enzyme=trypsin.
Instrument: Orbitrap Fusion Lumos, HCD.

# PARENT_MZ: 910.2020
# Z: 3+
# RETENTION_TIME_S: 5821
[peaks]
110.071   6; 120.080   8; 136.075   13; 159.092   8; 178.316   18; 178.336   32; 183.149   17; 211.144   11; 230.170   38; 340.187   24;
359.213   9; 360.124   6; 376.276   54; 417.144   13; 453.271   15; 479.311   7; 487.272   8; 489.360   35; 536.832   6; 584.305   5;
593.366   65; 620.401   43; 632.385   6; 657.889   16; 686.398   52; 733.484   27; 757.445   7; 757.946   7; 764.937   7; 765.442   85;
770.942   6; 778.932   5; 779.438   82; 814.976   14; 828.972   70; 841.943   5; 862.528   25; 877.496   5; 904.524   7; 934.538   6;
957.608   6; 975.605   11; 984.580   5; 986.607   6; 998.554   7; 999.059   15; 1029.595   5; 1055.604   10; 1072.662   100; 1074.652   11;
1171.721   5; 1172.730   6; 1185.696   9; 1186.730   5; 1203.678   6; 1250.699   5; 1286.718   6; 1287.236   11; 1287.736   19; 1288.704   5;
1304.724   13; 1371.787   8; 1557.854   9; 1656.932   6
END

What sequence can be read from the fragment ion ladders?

With a charge of 3+, the precursor at m/z 910.2020 amounts to 2727.584 Da as a neutral molecule.

y ladder from the C-terminus, baseline water + proton = 19.018:
y1 376.276: +357.258 = K(+229.16)
y2 489.360: +113.084 = L/I
y3 620.401: +131.041 = M
y4 733.484: +113.083 = L/I
y5 862.528: +129.044 = E
y6 975.605: +113.077 = L/I
y7 1072.662: +97.057 = P
y8 1171.721: +99.059 = V
The last y ion falls 1556.87 short of MH+, which corresponds to a gap that this step does not resolve

Take a proton (1.007) as the start and read the b series from the N-terminus:
b1 359.213: +358.206 = E with the terminal +229.16
b2 487.272: +128.059 = Q
b4 957.608: +470.336 = a gap (could be K(+229.16) + L/I, in either order)
b? 1371.787: +414.179 = a gap that this step does not resolve
b? 1557.854: +186.067 = W
b? 1656.932: +99.078 = V

Putting the steps together: [+229.1629]-EQ[470.336 Da][414.179 Da]WVPLELMLK[+229.1629]. This is not a full sequence. Read L as L or I.

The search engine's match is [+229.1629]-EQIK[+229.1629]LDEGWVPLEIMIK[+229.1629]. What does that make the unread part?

470.336 Da is IK[+229.1629], whose residues add up to 470.342.
414.179 Da is LDEG, whose residues add up to 414.175.
Peptide mass: 2727.585 Da (calculated).

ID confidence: 99%
Interpreted peaks: y7 = 1072.662; b9++ = 779.438; b10++ = 828.972; b6++ = 593.366; y1 = 376.276; b8++ = 686.398; y3 = 620.401; intact tag = 230.170; y2 = 489.360; y4 = 733.484; y5 = 862.528; internal PLE = 340.187; internal PL-CO = 183.149; b7++ = 657.889; internal PLEI = 453.271; b13++ iso1 = 999.059; internal PL = 211.144; y6 = 975.605; b1 = 359.213; b9 = 1557.854; y16++ = 1185.696; b2 = 487.272; imm W = 159.092; b8 = 1371.787; b4++ = 479.311; parent-NH3+++ = 904.524; b13++ = 998.554; y8 iso1 = 1172.730; b10 = 1656.932; b4 = 957.608; y7++ = 536.832; y8 = 1171.721; b11++ = 877.496